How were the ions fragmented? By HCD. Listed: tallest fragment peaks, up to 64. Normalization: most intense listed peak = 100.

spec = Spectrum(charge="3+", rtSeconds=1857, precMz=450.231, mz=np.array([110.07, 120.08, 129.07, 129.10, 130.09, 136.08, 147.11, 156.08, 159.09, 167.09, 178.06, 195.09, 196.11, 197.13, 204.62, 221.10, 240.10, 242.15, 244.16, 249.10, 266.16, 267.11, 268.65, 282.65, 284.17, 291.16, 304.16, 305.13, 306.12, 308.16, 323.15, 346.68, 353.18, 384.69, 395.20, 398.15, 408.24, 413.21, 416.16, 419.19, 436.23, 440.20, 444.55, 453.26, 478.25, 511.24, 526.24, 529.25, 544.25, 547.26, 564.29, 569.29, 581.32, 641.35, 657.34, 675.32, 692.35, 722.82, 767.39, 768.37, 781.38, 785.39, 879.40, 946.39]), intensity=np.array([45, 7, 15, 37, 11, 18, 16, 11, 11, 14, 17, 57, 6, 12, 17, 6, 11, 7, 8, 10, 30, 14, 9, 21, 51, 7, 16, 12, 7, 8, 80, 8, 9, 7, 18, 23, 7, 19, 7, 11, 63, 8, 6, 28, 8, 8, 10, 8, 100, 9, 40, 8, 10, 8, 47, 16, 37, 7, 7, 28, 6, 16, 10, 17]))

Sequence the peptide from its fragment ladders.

In neutral form, the 3+ precursor at m/z 450.231 has a mass of 1347.671 Da.

y series read C-terminus first; origin at water plus a proton (19.018):
y1 147.11: +128.09 = K
y2 284.17: +137.06 = H
y3 413.21: +129.04 = E
y4 544.25: +131.04 = M
y5 657.34: +113.09 = L/I
y6 785.39: +128.05 = Q
Between the last y ion and the whole peptide (MH+): 563.29 = an open gap

b series from the N-terminal end, starting value H+ (1.007):
b2 195.09: +194.08 = possibly G + H
b3 323.15: +128.06 = Q
b4 436.23: +113.08 = L/I
b5 564.29: +128.06 = Q
b6 692.35: +128.06 = Q

Reading, N- to C-terminus: <gap 194.08>QLQQLMEHK (unresolved stretches are given as masses). Mass does not tell L from I, so L stands for either.

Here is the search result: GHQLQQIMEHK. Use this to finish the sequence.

194.08 = GH (calculated 194.080)
Calculated mass 1347.672 Da; observed 1347.671 Da.

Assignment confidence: 99%
Peak assignments:
147.11 → y1
284.17 → y2
413.21 → y3
544.25 → y4
657.34 → y5
785.39 → y6
195.09 → b2
323.15 → b3
436.23 → b4
564.29 → b5
282.65 → b5^2
692.35 → b6
346.68 → b6^2
129.10 → y1-18
130.09 → y1-17
266.16 → y2-18
395.20 → y3-18
526.24 → y4-18
767.39 → y6-18
768.37 → y6-17
384.69 → y6-17^2
569.29 → y9-17^2
305.13 → b3-18
306.12 → b3-17
547.26 → b5-17
675.32 → b6-17
167.09 → a2
408.24 → a4
444.55 → precursor-17^3
242.15 → QL internal
249.10 → EH-18 internal
267.11 → EH internal
398.15 → MEH internal
110.07 → imm H